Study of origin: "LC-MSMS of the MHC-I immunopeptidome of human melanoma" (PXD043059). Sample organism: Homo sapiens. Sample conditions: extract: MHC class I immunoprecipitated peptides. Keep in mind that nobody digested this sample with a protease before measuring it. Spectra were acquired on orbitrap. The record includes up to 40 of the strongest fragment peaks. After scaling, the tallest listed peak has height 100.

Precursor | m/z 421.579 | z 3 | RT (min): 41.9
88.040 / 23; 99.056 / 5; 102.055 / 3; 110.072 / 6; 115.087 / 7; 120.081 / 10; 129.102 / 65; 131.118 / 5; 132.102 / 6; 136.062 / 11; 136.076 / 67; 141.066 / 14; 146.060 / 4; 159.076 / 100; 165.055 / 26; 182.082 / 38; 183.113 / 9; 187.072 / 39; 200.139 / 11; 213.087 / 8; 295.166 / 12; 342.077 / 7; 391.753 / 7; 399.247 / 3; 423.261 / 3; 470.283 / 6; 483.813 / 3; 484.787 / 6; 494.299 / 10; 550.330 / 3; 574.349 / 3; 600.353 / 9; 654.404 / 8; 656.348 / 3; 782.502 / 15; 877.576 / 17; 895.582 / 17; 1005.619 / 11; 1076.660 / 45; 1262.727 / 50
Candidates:
- DAANRKLAKLY 0.99
Modified residues: none | Molecular formula: C56H95N17O16 | Monoisotopic mass: 1261.7143 Da | Cleavages seen: 8 of 10 | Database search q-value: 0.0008 | Precursor neutral mass: 1261.715 Da | Order not shown by the fragments: N4-K6
Peak labels:
  182.082 y1
  295.166 y2
  423.261 y3
  494.299 y4
  1005.619 y8
  1076.660 y9
  574.349 y10++
  187.072 b2
  656.348 b6
  484.787 b9++
  88.040 a1
  159.076 a2
  1262.727 precursor
  200.139 internal-AK
  399.247 internal-NRK
  470.283 internal-ANRK
  136.076 imm. Y